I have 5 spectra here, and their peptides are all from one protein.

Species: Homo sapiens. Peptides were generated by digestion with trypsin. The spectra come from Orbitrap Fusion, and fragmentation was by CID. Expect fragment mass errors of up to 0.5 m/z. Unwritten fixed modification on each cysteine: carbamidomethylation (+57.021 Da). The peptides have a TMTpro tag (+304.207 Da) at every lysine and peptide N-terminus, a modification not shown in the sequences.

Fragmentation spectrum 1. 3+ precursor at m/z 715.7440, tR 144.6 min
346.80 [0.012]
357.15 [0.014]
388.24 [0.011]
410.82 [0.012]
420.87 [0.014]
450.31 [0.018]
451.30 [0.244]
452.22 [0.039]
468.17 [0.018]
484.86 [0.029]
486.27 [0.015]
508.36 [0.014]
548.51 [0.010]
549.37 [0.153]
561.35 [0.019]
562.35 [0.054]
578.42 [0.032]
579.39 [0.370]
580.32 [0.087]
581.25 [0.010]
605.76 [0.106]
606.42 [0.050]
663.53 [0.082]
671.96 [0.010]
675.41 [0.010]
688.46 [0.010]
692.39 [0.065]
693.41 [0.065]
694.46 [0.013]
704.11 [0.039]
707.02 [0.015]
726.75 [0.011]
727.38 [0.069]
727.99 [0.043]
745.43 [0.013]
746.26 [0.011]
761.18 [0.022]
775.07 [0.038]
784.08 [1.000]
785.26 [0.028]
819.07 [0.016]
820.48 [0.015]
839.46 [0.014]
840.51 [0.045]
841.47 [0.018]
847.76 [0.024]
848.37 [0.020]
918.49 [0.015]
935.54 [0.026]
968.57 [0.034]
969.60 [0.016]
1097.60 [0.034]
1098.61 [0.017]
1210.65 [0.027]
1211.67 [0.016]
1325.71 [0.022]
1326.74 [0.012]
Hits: {"FQIFQELDQLQK": "high"}
Matched peaks:
y1	451.30
y2	579.39
y3	692.39
y5	935.54
b3	693.41
b4	840.51
b5	968.57
b6	1097.60
b6++	549.37
b7	1210.65
b7++	605.76
b8	1325.71
b8++	663.53
b10++	784.08
b3 13C	694.46
b4 13C	841.47
b5 13C	969.60
b6 13C	1098.61
b7 13C	1211.67
b8 13C	1326.74

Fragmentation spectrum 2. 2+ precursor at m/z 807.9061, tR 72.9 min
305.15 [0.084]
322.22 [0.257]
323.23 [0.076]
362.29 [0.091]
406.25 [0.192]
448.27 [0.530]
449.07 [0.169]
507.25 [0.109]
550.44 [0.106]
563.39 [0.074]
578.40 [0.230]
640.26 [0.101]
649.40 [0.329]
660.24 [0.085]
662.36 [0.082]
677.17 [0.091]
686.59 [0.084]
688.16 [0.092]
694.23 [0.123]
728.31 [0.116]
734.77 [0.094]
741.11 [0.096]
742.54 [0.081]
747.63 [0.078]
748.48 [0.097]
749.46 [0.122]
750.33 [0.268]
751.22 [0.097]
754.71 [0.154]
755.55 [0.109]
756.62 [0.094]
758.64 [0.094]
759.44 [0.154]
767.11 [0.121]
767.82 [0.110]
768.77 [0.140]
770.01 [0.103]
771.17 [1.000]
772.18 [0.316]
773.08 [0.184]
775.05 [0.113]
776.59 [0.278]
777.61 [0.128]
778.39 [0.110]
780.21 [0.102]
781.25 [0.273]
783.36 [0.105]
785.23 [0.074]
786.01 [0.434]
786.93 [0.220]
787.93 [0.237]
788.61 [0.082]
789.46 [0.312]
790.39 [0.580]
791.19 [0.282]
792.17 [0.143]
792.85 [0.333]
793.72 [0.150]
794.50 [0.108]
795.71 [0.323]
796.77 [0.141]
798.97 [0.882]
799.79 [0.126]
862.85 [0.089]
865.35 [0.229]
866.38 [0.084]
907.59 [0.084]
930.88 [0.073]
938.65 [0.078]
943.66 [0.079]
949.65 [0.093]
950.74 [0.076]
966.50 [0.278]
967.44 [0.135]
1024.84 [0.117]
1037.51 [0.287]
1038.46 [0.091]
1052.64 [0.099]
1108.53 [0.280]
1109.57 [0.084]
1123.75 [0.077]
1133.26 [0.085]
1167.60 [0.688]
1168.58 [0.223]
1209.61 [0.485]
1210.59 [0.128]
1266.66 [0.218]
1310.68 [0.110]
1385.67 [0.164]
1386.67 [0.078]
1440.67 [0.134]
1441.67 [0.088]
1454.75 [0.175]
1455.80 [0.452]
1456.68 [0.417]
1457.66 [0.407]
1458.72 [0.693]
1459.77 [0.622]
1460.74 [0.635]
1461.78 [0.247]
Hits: {"TTAATGMNDVSSR": "high"}
Matched peaks:
y4	448.27
y5	563.39
y8	865.35
y9	966.50
y10	1037.51
y11	1108.53
y12	1209.61
b1	406.25
b2	507.25
b3	578.40
b4	649.40
b5	750.33
b7	938.65
b8	1052.64
b9	1167.60
b10	1266.66
b12	1440.67
b6-H2O	789.46
a3	550.44
precursor-H2O++	798.97
b5 13C	751.22
y8 13C	866.38
y9 13C	967.44
y10 13C	1038.46
y11 13C	1109.57
b9 13C	1168.58
y12 13C	1210.59
b12 13C	1441.67

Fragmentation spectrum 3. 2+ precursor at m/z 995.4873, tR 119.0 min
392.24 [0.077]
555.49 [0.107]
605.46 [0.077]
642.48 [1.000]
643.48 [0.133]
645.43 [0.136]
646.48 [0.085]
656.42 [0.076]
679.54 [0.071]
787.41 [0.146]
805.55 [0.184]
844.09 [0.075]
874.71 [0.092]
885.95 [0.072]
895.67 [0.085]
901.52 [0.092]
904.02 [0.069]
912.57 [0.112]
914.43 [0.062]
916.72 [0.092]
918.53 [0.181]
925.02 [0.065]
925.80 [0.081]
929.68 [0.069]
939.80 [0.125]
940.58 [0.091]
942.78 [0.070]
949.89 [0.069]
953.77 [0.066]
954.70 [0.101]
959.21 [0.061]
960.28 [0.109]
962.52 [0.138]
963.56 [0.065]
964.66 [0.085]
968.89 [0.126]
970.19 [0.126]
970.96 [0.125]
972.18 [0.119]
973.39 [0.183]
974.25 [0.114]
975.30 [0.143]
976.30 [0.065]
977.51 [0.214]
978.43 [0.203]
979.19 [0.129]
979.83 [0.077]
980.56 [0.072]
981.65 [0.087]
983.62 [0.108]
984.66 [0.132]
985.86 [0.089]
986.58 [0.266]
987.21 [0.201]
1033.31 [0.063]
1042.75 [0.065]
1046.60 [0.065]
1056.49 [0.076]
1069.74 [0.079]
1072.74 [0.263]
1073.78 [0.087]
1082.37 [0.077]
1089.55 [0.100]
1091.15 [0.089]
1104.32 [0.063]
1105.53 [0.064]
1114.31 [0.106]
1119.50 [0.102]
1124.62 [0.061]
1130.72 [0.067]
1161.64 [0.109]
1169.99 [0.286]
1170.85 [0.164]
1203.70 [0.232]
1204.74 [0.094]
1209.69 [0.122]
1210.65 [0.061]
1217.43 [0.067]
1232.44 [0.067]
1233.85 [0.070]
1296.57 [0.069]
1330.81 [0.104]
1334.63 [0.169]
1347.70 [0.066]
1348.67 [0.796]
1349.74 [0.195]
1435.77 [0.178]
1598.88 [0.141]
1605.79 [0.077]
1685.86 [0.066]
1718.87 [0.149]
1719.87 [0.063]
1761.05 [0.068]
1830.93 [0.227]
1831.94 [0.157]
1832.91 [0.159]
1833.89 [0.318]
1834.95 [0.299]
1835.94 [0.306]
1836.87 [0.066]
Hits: {"SYTMMGNSGDSGLIPR": "high"}
Matched peaks:
y5	555.49
y6	642.48
y9	901.52
y11	1072.74
y12	1203.70
y13	1334.63
y14	1435.77
y15	1598.88
b1	392.24
b3	656.42
b4	787.41
b5	918.53
b7	1089.55
b10	1348.67
b13	1605.79
b14	1718.87
precursor-H2O++	986.58
y6 13C	643.48
y11 13C	1073.78
y12 13C	1204.74
b10 13C	1349.74
b14 13C	1719.87

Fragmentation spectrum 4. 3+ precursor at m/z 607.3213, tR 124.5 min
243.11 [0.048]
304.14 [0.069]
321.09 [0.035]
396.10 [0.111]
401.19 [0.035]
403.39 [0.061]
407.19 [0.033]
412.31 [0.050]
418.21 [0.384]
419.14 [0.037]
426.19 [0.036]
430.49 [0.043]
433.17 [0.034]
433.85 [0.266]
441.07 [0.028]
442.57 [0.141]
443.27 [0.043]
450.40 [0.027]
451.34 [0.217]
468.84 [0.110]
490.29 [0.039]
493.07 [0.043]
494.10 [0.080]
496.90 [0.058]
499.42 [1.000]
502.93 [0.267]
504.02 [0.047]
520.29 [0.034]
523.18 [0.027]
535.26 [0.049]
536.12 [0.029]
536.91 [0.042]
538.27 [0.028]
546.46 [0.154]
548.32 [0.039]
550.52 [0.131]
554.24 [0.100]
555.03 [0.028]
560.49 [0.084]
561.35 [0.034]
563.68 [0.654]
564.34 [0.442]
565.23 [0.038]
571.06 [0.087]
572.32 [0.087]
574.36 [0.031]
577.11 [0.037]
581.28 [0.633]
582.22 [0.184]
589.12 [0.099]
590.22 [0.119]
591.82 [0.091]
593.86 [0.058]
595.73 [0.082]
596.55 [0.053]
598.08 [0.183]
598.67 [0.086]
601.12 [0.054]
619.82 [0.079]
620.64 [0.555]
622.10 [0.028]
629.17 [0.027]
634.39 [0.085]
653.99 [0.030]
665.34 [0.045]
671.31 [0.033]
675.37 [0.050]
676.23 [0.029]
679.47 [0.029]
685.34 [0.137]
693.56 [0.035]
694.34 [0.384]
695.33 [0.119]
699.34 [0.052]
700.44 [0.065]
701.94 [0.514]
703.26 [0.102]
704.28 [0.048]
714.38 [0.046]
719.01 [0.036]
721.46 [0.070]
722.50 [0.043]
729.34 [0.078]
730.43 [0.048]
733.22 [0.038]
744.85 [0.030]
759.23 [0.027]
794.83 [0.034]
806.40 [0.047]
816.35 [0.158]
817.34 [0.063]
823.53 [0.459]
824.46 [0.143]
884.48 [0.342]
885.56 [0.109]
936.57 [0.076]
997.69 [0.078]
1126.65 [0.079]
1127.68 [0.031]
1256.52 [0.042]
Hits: {"TEVSYLEIYNER": "high"}
Matched peaks:
y2	304.14
y3	418.21
y4	581.28
y5	694.34
y6++	412.31
y7	936.57
y7++	468.84
y8++	550.52
y9++	593.86
b2	535.26
b3	634.39
b4	721.46
b5	884.48
b6	997.69
b6++	499.42
b7	1126.65
b7++	563.68
b8++	620.64
b9++	701.94
y3-NH3	401.19
b11++ or y6	823.53
y3 13C	419.14
y4 13C	582.22
y5 13C	695.33
b4 13C	722.50
b5 13C	885.56
b7 13C	1127.68

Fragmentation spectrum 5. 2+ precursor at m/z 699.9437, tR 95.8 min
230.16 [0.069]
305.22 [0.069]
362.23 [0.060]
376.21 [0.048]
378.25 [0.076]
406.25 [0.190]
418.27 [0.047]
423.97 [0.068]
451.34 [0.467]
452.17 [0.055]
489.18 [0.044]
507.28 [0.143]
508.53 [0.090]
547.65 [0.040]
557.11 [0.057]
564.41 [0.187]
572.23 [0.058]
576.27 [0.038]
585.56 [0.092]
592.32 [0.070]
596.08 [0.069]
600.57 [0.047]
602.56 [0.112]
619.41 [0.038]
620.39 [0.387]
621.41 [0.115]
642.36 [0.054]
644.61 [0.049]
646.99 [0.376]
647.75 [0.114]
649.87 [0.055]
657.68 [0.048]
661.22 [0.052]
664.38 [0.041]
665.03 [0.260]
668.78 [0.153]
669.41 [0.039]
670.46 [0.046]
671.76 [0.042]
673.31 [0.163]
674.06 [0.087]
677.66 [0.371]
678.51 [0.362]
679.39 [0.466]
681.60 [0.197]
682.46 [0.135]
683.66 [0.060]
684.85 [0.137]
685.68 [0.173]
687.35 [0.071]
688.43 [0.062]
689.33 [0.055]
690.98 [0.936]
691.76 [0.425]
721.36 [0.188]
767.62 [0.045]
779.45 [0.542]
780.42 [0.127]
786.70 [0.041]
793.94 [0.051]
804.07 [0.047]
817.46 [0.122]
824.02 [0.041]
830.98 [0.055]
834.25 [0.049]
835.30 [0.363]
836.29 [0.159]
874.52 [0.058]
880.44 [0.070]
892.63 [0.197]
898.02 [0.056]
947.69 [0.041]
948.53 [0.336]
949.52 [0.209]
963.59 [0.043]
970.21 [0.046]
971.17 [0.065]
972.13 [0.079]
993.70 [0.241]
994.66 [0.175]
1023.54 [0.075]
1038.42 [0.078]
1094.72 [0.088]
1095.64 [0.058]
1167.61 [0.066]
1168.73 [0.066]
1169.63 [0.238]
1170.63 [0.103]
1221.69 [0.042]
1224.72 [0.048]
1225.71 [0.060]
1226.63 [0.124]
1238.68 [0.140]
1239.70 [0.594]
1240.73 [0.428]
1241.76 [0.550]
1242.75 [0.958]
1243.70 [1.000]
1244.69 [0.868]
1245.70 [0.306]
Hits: {"TTITNLK": "high"}
Matched peaks:
y1	451.34
y2	564.41
y4	779.45
y5	892.63
y6	993.70
b1	406.25
b2	507.28
b3	620.39
b4	721.36
b6	948.53
y5-H2O	874.52
b5-H2O	817.46
a1	378.25
a3	592.32
precursor-H2O++	690.98
y1 13C	452.17
b3 13C	621.41
y4 13C	780.42
b6 13C	949.52
y6 13C	994.66

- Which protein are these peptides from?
  Kinesin-like protein KIF16B (KIF16B, Q96L93).

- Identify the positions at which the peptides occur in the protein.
  TTITNLK (33-39), SYTMMGNSGDSGLIPR (109-124), TEVSYLEIYNER (146-157), TTAATGMNDVSSR (210-222), FQIFQELDQLQK (724-735).

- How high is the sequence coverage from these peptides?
  The peptides include 60 of the 1317 residues of the protein (5%).